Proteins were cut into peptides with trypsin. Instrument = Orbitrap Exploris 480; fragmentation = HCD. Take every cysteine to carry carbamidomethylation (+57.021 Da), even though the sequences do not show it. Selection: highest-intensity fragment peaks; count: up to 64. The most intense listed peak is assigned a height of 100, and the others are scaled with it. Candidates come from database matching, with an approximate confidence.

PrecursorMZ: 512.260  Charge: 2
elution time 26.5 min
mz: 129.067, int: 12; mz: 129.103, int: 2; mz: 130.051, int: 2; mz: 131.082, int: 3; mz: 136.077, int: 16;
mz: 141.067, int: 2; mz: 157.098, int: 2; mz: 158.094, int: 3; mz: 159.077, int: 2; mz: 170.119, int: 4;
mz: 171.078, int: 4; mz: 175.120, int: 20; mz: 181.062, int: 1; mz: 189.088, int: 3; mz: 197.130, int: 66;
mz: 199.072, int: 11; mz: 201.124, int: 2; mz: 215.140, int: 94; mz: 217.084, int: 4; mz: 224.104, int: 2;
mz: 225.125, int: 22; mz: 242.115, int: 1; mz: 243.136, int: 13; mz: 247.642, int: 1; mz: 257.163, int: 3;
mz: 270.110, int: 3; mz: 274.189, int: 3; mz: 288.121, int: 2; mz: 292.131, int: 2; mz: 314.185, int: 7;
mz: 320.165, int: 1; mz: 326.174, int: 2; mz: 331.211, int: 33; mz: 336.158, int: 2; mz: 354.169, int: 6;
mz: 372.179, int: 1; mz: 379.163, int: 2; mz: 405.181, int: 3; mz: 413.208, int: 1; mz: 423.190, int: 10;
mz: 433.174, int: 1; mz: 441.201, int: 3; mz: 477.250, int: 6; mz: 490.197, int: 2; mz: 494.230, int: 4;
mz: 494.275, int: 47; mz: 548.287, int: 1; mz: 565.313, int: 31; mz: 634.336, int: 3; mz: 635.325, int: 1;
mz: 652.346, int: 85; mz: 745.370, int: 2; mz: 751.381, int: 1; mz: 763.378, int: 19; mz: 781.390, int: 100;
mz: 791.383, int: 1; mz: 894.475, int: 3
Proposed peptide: EIESAYGVR [99%]
PTMs: none
Molecular formula: C44H70N12O16
Monoisotopic mass: 1022.5033 Da
Matched intensity: 82%
Bonds covered: 8 of 8
Fragment annotation: 129.10 -> int. GV-CO | 131.08 -> int. SA-CO | 136.08 -> immonium Y | 141.07 -> int. SA-H2O | 157.10 -> int. GV | 158.09 -> y1-NH3 | 159.08 -> int. SA | 175.12 -> y1 | 189.09 -> int. ES-CO | 199.07 -> int. ES-H2O | 215.14 -> a2 | 217.08 -> int. ES | 225.13 -> b2-H2O | 243.14 -> b2 | 247.64 -> y4++ | 257.16 -> y2-NH3 | 270.11 -> int. ESA-H2O | 274.19 -> y2 | 288.12 -> int. ESA | 292.13 -> int. AYG | 314.19 -> y3-NH3 | 320.17 -> int. YGV | 331.21 -> y3 | 354.17 -> b3-H2O | 372.18 -> b3 | 379.16 -> int. SAYG | 441.20 -> b4-H2O | 477.25 -> y4-NH3 | 494.28 -> y4 | 548.29 -> y5-NH3 | 565.31 -> y5 | 634.34 -> y6-H2O | 635.33 -> y6-NH3 | 652.35 -> y6 | 763.38 -> y7-H2O | 781.39 -> y7 | 894.48 -> y8